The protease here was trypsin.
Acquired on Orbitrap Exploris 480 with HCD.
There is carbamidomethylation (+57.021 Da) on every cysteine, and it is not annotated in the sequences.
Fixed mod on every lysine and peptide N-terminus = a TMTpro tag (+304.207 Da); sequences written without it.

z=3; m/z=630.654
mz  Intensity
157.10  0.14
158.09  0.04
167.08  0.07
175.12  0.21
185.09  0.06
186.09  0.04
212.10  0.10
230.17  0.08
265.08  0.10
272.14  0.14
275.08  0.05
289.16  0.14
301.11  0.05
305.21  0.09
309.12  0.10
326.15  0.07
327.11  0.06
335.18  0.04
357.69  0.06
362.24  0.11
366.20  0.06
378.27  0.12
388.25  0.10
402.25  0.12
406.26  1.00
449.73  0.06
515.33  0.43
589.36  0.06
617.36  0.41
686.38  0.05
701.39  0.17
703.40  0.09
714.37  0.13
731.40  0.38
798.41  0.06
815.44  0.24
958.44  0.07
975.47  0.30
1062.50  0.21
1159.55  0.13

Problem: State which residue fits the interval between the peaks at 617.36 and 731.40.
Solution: The difference is 114.04, which corresponds to asparagine (N), residue mass 114.04.

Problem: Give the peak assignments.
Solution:
  175.12 y1 +R
  289.16 y2 +N
  402.25 y3 +I
  515.33 y4 +L
  701.39 y6 +AD
  815.44 y7 +N
  975.47 y8 +C
  1062.50 y9 +S
  1159.55 y10 +P
  406.26 b1 +T
  617.36 b3 +PN
  731.40 b4 +N
  158.09 y1-NH3
  272.14 y2-NH3
  798.41 y7-NH3
  958.44 y8-NH3
  714.37 b4-NH3
  378.27 a1
  589.36 a3
  703.40 a4
  157.10 int(PS-CO)
  167.08 int(PS-H2O)
  185.09 int(PS)
  186.09 int(NA)
  212.10 int(PN)
  275.08 int(CN)
  301.11 int(NAD)
  326.15 int(PNN)
  305.21 tag ion

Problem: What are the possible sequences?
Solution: TPNNPSCNADLINR, probability 0.99

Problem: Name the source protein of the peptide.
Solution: Voltage-dependent calcium channel subunit alpha-2/delta-1 (CACNA2D1, P54289), residues 691 to 704.